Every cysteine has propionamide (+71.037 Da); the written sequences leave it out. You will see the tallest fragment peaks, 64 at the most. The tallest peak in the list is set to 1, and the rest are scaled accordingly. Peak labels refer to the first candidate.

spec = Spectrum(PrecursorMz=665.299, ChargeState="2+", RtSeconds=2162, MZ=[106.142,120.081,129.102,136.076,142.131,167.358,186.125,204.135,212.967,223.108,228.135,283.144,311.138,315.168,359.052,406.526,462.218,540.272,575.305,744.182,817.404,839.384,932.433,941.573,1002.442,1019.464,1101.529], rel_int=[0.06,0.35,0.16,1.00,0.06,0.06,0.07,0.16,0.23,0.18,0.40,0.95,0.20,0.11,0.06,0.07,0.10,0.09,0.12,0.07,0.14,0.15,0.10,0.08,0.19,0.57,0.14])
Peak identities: Imm-Y (136.076); a2 (283.144); y9 (1019.464); Imm-F (120.081); b2 (311.138); y9-NH3 (1002.442); y2 (204.135); y1-H2O (129.102); y7 (817.404); y5 (575.305); y3-H2O (315.168); y8 (932.433); y4 (462.218); y2-H2O (186.125)
Matches:
1. YFSDNQLQ(deam)EGK (prob. 95%)
Matched intensity: 72% | Organism: Bos taurus | Order not fixed by the main ion series: Y1-F2, N5-Q6, Q8-E9, G10-K11

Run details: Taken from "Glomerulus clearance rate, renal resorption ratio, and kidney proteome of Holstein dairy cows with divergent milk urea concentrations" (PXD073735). The sample was prepared from Bos taurus. Recorded for this sample: strain: German Holstein; material: kidney cortex and medulla; medium: total mixed ration, 15% crude protein. For digestion, trypsin was used. Instrument = Q Exactive HF.